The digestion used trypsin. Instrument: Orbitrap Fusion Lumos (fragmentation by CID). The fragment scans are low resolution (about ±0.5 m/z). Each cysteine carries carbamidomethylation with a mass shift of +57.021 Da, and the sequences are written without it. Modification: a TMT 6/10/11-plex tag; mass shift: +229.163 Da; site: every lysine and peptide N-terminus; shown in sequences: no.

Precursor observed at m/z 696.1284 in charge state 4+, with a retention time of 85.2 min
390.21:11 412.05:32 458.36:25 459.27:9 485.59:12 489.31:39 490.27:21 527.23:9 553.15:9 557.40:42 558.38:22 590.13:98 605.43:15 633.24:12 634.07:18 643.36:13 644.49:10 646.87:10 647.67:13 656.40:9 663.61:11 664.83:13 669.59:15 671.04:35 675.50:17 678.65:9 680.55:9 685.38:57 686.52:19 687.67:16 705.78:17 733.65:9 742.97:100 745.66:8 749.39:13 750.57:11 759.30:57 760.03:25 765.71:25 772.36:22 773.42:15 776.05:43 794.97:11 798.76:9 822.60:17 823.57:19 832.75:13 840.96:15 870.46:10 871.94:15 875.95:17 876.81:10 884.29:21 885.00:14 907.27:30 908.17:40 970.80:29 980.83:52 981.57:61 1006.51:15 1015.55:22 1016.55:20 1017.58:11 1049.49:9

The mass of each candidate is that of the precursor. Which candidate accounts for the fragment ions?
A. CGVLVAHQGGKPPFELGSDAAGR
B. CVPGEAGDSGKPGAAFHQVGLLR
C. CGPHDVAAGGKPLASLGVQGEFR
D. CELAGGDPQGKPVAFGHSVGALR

Answer: B

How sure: 99%
Peak annotations: 390.21 -> b1 | 412.05 -> y7^2+ | 458.36 -> y4 | 459.27 -> y4 M+1 | 489.31 -> b2 | 557.40 -> y5 | 590.13 -> y15^3+ | 643.36 -> b4 | 671.04 -> y18^3+ | 685.38 -> y6 | 686.52 -> y6 M+1 | 759.30 -> b11^2+ | 772.36 -> b5 | 822.60 -> y7 | 884.29 -> y15^2+ | 907.27 -> b15^2+ | 980.83 -> b16^2+ | 1015.55 -> b8